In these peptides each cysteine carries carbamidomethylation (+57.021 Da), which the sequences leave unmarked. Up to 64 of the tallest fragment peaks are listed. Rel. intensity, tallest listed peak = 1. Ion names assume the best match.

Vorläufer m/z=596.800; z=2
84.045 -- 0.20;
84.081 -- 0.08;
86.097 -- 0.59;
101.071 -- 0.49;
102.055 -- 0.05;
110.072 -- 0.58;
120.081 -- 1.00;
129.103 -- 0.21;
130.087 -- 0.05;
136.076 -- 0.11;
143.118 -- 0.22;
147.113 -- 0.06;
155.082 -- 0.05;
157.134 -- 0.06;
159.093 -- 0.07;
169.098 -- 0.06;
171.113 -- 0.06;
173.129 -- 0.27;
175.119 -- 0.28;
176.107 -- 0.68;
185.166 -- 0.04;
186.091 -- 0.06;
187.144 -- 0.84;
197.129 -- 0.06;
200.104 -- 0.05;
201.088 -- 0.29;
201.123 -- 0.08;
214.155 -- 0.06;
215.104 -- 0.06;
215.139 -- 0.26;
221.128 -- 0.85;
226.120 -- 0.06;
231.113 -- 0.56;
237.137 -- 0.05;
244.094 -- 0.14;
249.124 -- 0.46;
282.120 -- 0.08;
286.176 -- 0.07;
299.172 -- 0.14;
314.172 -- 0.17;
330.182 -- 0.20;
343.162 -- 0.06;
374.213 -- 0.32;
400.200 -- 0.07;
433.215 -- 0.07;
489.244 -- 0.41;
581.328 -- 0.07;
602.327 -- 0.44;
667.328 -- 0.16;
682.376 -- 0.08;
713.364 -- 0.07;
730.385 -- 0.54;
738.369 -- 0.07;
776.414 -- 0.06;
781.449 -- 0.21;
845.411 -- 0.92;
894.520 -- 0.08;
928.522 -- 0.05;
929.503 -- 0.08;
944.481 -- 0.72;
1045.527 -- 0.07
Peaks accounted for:
ion	m/z
y1 +R	175.119
y3 +QA	374.213
y4 +D	489.244
y5 +I	602.327
y6 +Q	730.385
y7 +D	845.411
y8 +V	944.481
y9 +T	1045.527
b2 +FT	249.124
y6-17	713.364
b2-18	231.113
b3-18	330.182
a2	221.128
int TV-28	173.129
int QA	200.104
int TV	201.123
int VD	215.104
int DQ	244.094
int VDQ	343.162
immonium Q-17	84.045
immonium L/I	86.097
immonium Q	101.071
immonium F	120.081
Sequence: FTVDQIDQAR [99%]
Modifications: none
Molecular formula: C51H81N15O18
Calculated monoisotopic mass: 1191.5884 Da
Cleavages seen: 8 of 9
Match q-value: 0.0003

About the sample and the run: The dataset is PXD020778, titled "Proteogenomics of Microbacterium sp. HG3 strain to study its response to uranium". Sample from Microbacterium sp. Conditions of this sample: strain: HG3. The proteins had been digested by trypsin. For these measurements the instrument was Q Exactive HF.